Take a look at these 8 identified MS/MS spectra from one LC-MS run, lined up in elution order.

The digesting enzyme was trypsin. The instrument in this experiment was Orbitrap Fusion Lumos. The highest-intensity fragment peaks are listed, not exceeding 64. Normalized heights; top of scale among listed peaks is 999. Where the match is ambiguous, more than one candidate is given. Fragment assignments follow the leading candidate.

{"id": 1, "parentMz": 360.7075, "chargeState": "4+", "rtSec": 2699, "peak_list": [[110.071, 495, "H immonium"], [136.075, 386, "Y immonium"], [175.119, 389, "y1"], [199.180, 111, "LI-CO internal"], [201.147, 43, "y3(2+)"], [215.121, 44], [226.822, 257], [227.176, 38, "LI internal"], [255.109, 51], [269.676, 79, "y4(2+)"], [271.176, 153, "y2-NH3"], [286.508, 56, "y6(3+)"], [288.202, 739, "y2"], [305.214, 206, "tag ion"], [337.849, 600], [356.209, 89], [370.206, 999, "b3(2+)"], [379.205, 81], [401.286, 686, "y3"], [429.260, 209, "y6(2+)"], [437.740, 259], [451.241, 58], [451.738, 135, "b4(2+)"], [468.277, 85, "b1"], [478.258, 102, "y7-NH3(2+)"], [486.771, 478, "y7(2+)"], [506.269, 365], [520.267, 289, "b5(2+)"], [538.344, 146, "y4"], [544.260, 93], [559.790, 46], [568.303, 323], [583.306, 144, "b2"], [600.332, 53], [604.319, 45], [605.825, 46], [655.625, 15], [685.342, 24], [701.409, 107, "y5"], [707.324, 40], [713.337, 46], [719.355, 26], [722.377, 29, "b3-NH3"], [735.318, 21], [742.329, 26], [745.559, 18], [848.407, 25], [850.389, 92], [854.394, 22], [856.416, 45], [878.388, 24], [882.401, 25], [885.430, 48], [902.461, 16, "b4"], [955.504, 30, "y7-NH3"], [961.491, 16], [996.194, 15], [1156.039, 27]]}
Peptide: [+304.2071]-YDRYHLIR, 0.99

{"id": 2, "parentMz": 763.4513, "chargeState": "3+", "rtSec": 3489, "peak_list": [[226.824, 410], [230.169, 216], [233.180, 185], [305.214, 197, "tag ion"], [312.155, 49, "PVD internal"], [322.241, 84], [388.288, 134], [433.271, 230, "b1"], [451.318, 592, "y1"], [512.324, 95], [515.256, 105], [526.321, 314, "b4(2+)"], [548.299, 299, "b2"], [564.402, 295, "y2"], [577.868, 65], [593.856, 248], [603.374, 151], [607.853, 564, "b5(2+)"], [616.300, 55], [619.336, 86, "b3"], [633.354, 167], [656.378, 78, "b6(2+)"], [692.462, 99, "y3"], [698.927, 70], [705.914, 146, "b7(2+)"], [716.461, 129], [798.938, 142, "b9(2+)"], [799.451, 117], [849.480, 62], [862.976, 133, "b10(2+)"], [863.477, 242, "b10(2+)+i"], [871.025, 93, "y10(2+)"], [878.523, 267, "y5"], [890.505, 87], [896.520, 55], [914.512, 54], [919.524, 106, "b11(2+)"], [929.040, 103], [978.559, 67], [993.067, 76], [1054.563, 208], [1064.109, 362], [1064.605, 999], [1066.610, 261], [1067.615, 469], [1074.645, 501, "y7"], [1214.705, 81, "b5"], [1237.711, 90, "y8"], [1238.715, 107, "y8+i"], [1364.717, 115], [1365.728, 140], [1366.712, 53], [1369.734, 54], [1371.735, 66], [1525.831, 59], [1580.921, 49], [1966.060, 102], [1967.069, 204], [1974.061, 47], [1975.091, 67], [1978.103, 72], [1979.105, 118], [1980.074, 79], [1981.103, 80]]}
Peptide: [+304.2071]-QDAK[+304.2071]YPVDAQLK[+304.2071], 0.99

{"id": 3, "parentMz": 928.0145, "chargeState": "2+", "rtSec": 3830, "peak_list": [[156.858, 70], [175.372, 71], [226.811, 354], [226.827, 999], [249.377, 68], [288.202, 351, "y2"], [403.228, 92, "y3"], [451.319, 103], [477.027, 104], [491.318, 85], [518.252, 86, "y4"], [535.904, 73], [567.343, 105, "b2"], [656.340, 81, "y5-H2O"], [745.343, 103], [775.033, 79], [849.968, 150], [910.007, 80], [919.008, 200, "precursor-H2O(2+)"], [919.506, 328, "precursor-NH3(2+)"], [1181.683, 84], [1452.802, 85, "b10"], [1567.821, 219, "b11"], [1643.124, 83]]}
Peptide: [+304.2071]-YVVITSVDRDDLR, 0.90

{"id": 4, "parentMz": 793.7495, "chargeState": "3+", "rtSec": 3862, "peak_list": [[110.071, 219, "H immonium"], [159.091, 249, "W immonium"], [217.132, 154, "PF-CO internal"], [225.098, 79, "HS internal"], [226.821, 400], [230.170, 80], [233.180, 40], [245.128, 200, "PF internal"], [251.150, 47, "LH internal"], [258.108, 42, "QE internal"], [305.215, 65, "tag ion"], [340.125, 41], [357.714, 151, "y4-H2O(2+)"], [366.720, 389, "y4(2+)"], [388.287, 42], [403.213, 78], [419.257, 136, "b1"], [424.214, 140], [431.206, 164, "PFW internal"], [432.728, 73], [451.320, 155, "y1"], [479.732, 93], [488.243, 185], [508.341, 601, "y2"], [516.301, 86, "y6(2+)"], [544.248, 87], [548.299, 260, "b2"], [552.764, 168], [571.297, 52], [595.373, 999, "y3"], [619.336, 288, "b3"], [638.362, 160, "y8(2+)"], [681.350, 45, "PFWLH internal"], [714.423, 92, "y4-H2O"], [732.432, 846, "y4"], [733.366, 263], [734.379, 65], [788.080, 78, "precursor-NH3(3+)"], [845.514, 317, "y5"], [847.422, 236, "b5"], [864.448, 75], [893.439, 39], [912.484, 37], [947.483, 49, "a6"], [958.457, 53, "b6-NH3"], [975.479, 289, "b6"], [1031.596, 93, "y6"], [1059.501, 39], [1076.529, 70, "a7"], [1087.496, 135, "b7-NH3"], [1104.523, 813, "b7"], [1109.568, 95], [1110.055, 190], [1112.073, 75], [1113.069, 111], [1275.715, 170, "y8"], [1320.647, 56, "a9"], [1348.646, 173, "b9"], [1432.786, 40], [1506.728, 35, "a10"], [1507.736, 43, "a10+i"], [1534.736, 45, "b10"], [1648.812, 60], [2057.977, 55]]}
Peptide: [+304.2071]-NEANNQEPFWLHSGK[+304.2071], 0.99

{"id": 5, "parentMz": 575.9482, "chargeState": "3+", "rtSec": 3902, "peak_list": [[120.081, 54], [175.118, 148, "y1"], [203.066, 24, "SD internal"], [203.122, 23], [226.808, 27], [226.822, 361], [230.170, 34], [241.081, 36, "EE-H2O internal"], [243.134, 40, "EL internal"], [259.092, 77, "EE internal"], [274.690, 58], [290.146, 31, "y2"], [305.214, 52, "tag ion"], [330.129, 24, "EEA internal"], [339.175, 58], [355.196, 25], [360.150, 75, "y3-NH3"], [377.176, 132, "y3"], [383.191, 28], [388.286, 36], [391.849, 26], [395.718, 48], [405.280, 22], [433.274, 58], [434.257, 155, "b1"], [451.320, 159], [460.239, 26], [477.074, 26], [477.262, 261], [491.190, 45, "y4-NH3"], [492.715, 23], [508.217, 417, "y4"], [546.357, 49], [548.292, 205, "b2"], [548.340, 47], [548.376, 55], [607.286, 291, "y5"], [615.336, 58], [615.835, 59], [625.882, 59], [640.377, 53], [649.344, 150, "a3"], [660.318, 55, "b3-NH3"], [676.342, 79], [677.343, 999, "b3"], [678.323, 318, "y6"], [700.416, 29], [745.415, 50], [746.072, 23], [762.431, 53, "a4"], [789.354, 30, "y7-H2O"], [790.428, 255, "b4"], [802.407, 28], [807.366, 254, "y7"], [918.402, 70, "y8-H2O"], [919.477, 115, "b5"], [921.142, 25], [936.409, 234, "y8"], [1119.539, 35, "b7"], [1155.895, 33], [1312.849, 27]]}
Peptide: [+304.2071]-ENELEEAVMSDR, 0.99

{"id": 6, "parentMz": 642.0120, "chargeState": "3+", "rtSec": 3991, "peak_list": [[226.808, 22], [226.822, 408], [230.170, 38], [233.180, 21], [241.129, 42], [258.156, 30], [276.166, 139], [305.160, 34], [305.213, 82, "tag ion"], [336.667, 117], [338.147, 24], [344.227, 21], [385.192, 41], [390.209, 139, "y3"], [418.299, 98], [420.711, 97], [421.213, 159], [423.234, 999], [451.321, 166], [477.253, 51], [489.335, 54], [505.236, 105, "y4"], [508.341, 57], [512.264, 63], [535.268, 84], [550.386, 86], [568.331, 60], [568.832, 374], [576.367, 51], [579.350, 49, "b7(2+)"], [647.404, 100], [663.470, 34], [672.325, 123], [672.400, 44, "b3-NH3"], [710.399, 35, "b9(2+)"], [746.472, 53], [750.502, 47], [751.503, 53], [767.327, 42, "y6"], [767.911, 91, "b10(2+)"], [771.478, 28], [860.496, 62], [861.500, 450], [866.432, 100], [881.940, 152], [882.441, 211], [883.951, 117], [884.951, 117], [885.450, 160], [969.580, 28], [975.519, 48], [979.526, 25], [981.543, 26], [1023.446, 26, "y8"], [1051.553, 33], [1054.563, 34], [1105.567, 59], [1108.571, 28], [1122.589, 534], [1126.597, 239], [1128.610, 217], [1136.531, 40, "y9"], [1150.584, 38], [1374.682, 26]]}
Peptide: [+304.2071]-VREVLQQFDDQSR, 0.90
Another precursor seems to contribute: [+304.2071]-LASAVDTRF (2+), giving 423.234 y3 | 489.335 b2 | 576.367 b3 | 647.404 b4 | 746.472 b5 | 861.500 b6 | 866.432 y8

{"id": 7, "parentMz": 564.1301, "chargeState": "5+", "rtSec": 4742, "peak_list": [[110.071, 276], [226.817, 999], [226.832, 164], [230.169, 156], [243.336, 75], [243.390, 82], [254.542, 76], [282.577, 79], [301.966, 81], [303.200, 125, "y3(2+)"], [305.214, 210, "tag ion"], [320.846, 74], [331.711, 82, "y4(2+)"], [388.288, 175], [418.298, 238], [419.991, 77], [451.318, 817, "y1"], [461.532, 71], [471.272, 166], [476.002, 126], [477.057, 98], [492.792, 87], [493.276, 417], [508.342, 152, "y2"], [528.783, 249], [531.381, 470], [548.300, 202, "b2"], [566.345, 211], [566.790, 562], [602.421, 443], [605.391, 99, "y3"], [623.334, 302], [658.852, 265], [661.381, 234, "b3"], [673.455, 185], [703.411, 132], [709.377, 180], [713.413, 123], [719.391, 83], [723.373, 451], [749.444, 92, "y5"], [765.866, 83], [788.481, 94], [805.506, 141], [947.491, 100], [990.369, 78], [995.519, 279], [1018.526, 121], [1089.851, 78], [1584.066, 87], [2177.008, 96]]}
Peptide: [+304.2071]-QDLVYEK[+304.2071]EDLLISGPGK[+304.2071], 0.90

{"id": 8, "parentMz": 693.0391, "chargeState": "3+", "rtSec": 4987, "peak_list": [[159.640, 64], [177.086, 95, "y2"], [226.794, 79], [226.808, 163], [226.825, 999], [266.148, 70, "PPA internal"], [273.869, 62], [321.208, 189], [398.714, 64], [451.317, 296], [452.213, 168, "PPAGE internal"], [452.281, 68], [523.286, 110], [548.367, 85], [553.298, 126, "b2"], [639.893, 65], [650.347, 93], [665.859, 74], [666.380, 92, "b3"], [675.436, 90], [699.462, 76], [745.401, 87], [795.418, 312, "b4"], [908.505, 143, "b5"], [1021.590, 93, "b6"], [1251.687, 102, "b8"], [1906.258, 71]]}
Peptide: [+304.2071]-TM[+15.9949]LELLETPPAGEVVTG, 0.90